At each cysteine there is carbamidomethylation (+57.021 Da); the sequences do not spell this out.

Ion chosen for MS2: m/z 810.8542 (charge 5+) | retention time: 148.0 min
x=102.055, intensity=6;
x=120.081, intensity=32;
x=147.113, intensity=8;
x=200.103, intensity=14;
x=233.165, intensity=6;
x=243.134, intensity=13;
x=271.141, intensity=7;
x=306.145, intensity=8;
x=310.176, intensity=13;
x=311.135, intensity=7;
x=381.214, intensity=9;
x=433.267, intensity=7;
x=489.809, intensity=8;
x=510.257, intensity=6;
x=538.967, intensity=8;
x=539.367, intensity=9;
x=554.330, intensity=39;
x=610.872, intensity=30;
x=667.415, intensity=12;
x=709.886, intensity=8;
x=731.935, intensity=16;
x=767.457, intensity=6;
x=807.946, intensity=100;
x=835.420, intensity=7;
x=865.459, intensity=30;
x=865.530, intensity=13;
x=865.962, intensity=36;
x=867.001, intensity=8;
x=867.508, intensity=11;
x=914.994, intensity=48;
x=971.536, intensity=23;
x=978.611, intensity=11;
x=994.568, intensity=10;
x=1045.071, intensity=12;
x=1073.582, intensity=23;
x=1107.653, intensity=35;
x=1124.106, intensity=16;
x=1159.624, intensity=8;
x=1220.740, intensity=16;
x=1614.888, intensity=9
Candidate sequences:
1. IGLVRPGTALELLEAQAATGFIVDPVSNLRLPVEEAYK (very strong, 99%)
Monoisotopic mass: 4049.2201 Da
Neutral mass: 4049.235 Da
Assignments:
102.055: imm. E
120.081: imm. F
147.113: y1
200.103: int(AQ)
243.134: int(LE)
271.141: int(AQA)
306.145: int(TGF)
310.176: y2
381.214: y3
433.267: b9^2+
489.809: b10^2+
510.257: y4
538.967: y14^3+
539.367: b5
554.330: b11^2+
610.872: b12^2+
667.415: b13^2+
709.886: y12^2+
731.935: b14^2+
767.457: b15^2+
807.946: y14^2+
835.420: y7
865.459: y15^2+
865.530: b9
865.962: y15^2+ M+1
867.001: b17^2+
867.508: b17^2+ M+1
914.994: y16^2+
971.536: y17^2+
978.611: b10
1045.071: y18^2+
1073.582: y19^2+
1107.653: b11
1124.106: y20^2+
1159.624: y21^2+
1220.740: b12
1614.888: y14

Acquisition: The sample was prepared from Homo sapiens. Recorded for this sample: material: stimulated saliva; extract: LysC and trypsin digest; method: nano-LC C18 reversed phase, Q Exactive HF, top12 DDA HCD. The digest was prepared with trypsin. Fragmentation: HCD.